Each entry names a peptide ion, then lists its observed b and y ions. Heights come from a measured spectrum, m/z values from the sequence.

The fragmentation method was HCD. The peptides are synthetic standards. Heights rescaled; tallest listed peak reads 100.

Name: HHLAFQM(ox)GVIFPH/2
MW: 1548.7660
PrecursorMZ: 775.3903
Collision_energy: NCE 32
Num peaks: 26
156.077 50 y1
253.130 100 y2
275.125 51 b2
367.690 2 b6^2
388.209 11 b3
400.198 18 y3
441.208 5 b7^2
459.246 8 b4
469.719 18 b8^2
513.282 7 y4
519.253 22 b9^2
546.271 2 y9^2
575.795 5 b10^2
606.315 5 b5
649.329 2 b11^2
669.372 3 y6
706.861 8 y12^2
734.373 12 b6
881.409 4 b7
938.430 9 b8
1037.499 20 b9
1091.534 4 y9
1150.583 16 b10
1162.571 8 y10
1275.655 13 y11
1297.651 25 b11

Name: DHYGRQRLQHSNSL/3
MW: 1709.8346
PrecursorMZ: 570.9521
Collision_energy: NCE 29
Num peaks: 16
110.071 3 H immonium
132.102 20 y1
219.134 40 y2
253.093 27 b2
333.177 5 y3
416.156 5 b3
420.209 7 y4
457.223 5 b7^2
557.268 7 y5
577.794 15 b9^2
646.324 83 b10^2
648.350 12 y11^2
689.840 55 b11^2
729.882 56 y12^2
746.861 100 b12^2
790.377 83 b13^2

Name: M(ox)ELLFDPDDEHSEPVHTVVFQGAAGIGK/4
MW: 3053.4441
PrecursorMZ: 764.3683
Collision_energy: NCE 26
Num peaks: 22
147.113 7 y1
204.134 11 y2
277.085 82 b2
390.169 97 b3
503.253 27 b4
573.336 23 y7
636.609 6 b16^3
642.857 8 y13^2
736.337 8 b19^3
764.041 100 y22^3
765.349 32 b6
802.384 50 y23^3
848.462 23 y9
848.954 12 y17^2
851.407 93 y24^3
889.101 57 y25^3
926.796 47 y26^3
947.531 28 y10
1145.559 37 y22^2
1147.647 25 y12
1203.072 11 y23^2
1276.606 10 y24^2

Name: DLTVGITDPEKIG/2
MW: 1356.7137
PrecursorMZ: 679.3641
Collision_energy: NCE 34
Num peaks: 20
189.123 23 y2
229.118 92 b2
317.218 44 y3
330.166 89 b3
429.234 5 b4
436.740 1 y8^2
446.261 5 y4
486.256 33 b5
543.314 100 y5
565.309 3 y11^2
599.340 6 b6
658.341 15 y6
700.388 2 b7
759.388 31 y7
815.415 3 b8
872.472 12 y8
912.467 2 b9
929.494 86 y9
1028.562 23 y10
1129.610 15 y11

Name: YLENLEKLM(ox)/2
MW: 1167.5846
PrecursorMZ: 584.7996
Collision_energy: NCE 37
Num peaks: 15
166.053 39 y1
277.155 76 b2
279.137 49 y2
325.183 2 y5^2
406.197 11 b3
407.232 100 y3
446.726 1 y7^2
520.240 6 b4
536.275 60 y4
633.324 2 b5
649.359 25 y5
763.402 26 y6
892.444 24 y7
1003.546 1 b8
1005.529 4 y8

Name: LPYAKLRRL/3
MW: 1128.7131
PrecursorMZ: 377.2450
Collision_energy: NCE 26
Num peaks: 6
132.102 2 y1
211.144 2 b2
378.764 7 y6^2
460.295 35 y7^2
499.817 1 b8^2
508.822 100 y8^2

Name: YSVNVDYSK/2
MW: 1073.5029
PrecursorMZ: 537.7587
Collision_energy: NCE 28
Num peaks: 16
147.113 7 y1
234.145 12 y2
251.103 55 b2
350.171 2 b3
363.177 1 y6^2
397.208 24 y3
412.711 6 y7^2
456.227 1 y8^2
464.214 5 b4
512.235 35 y4
563.282 3 b5
611.304 30 y5
678.309 4 b6
725.346 100 y6
824.415 100 y7
911.447 95 y8

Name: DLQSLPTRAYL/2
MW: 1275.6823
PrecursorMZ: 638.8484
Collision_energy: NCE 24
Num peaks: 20
132.102 3 y1
229.118 15 b2
295.165 6 y2
357.177 13 b3
360.706 2 y6^2
366.202 1 y3
444.209 12 b4
456.251 2 b8^2
491.769 6 b9^2
524.793 10 y9^2
557.293 8 b5
573.301 3 b10^2
623.351 2 y5
720.404 100 y6
833.488 9 y7
911.495 1 b8
920.520 24 y8
982.532 9 b9
1048.579 4 y9
1145.595 2 b10

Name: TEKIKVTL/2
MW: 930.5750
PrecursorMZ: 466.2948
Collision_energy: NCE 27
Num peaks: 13
132.102 99 y1
231.098 65 b2
233.150 79 y2
351.250 46 y6^2
359.193 13 b3
400.747 37 b7^2
460.313 25 y4
472.277 23 b4
573.397 46 y5
600.372 12 b5
699.440 43 b6
701.492 100 y6
800.488 19 b7

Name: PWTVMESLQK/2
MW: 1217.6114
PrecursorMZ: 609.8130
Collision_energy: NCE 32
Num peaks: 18
147.113 10 y1
275.171 14 y2
284.139 68 b2
385.187 21 b3
388.255 9 y3
475.287 23 y4
484.255 5 b4
561.287 1 y9^2
604.330 15 y5
615.296 3 b5
735.371 39 y6
744.339 3 b6
831.371 3 b7
834.439 33 y7
935.487 100 y8
944.455 1 b8
1072.513 1 b9
1121.566 28 y9

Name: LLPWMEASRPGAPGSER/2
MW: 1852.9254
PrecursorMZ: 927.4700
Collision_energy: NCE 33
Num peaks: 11
175.119 66 y1
227.175 30 b2
542.778 15 y11^2
542.784 15 b9^2
545.268 14 y5
770.379 52 y8
770.391 52 b6
814.386 100 y15^2
870.928 15 y16^2
1084.549 18 y11
1084.561 18 b9

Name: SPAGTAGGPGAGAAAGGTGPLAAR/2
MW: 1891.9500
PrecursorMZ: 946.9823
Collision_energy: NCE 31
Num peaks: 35
175.119 33 y1
185.092 17 b2
246.156 23 y2
256.129 22 b3
313.151 14 b4
317.193 12 y3
414.198 15 b5
485.235 18 b6
527.330 14 y5
542.257 10 b7
584.352 24 y6
599.278 25 b8
647.847 32 y16^2
676.357 18 y17^2
685.399 6 y7
742.421 15 y8
753.353 6 b10
799.442 55 y9
819.421 43 y21^2
824.390 16 b11
870.479 45 y10
903.466 8 y23^2
941.516 51 y11
952.448 8 b13
1012.553 24 y12
1023.485 9 b14
1069.575 100 y13
1140.612 28 y14
1197.633 9 y15
1294.686 100 y16
1351.708 44 y17
1408.729 79 y18
1479.766 29 y19
1637.835 9 y21
1708.873 7 y22

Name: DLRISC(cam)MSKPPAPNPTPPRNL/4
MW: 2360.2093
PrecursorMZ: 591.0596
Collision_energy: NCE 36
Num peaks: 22
132.102 10 y1
229.118 4 b2
298.679 13 y5^2
385.219 5 b3
397.730 3 y7^2
402.246 4 y3
499.299 11 y4
585.336 6 b5
594.797 10 b10^2
596.352 100 y5
635.849 4 y12^2
678.842 48 b12^2
697.399 7 y6
699.896 2 y13^2
727.368 7 b13^2
743.412 3 y14^2
745.366 6 b6
784.390 42 b14^2
794.452 18 y7
876.407 6 b7
963.439 8 b8
1091.534 14 b9

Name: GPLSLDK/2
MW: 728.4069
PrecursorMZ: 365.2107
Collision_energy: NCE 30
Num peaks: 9
147.113 32 y1
155.081 72 b2
262.140 40 y2
268.166 10 b3
336.700 61 y6^2
375.224 17 y3
462.256 91 y4
575.340 100 y5
583.309 3 b6